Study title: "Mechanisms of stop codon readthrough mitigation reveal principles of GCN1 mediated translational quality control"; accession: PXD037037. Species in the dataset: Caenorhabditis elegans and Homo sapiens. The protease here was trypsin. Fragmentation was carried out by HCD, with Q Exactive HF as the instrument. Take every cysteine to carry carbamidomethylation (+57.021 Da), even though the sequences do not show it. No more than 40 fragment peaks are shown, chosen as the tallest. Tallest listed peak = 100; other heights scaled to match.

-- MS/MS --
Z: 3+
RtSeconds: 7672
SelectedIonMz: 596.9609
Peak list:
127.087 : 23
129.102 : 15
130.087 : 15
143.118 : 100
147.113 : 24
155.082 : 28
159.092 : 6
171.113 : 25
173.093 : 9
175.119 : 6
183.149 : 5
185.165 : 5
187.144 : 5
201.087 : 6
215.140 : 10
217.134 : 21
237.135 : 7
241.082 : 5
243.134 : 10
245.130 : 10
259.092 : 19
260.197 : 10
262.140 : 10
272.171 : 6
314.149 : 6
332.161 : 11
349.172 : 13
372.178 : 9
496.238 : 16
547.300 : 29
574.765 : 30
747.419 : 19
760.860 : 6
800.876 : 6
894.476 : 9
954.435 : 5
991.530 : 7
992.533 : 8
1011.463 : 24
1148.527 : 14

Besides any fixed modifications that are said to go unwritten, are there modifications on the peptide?
No, none to report.

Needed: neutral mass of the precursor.
1787.861 Da, calculated as (m/z − 1.00728) × 3.

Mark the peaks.
147.113 [y1]; 262.140 [y2]; 349.172 [y3]; 496.238 [y4]; 954.435 [y8]; 1011.463 [y9]; 1148.527 [y10]; 574.765 [y10²⁺]; 171.113 [b2]; 129.102 [y1-H2O]; 130.087 [y1-NH3]; 800.876 [y14-H2O²⁺]; 143.118 [a2]; 215.140 [int. LE-CO]; 237.135 [int. VH]; 241.082 [int. EE-H2O]; 243.134 [int. LE]; 259.092 [int. EE]; 372.178 [int. LEE]

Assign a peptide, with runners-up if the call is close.
GLEELVHGSELEFSDK
Confidence in the match: secure, 99%

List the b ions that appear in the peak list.
b2.

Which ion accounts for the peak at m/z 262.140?
m/z 262.140: y2, the last 2 residues (DK), charge 1+.

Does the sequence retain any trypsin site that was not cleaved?
Missed sites: 0.

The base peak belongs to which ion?
m/z 143.118 corresponds to a2, i.e. the first 2 residues (GL), charge 1+, minus CO.